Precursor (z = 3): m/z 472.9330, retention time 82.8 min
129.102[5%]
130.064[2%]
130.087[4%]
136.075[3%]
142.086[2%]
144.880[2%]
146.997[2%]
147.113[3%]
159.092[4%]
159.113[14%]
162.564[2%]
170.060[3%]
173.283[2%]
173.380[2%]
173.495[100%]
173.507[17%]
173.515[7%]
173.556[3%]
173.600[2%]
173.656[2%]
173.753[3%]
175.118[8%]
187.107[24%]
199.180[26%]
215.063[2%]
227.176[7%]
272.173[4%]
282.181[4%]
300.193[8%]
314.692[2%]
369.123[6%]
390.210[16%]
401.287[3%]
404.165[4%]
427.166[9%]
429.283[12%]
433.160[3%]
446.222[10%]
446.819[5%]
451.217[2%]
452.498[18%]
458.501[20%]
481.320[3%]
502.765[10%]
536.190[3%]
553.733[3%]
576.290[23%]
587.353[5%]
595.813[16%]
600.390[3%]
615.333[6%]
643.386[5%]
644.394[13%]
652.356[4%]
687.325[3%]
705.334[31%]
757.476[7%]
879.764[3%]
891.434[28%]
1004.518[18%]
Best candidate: ILSVIK[Carboxymethyl]EWGTGR
Probability correct: 75%
Other possibilities: n/a
Precursor neutral mass: 1415.777 Da
Assignments:
y6	705.334
y7	891.434
a2	199.180
y5	576.290
y8	1004.518
y10++	595.813
y4	390.210
y8++	502.765
y7++	446.222
internal LSV	300.193
y1	175.118
b2	227.176
internal LSV-H2O	282.181
y11++	652.356
imm(W)	159.092
y6-H2O	687.325

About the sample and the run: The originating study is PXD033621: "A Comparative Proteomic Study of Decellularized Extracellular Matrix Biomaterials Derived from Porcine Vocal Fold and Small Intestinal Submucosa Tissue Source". The sample was prepared from Sus scrofa. Vocal fold dECM made by NaCl lysis, nuclease and isopropanol washes, then cryomilling. Lysates run as a single stacking gel band, reduced with DTT, alkylated with iodoacetic acid, trypsin digested. Nano-LC C18 3 h gradient, Orbitrap Fusion, HCD top speed. Sample details: material: vocal fold; treatment: decellularized. The protease used was trypsin. Measurements were performed with Orbitrap Fusion as the instrument.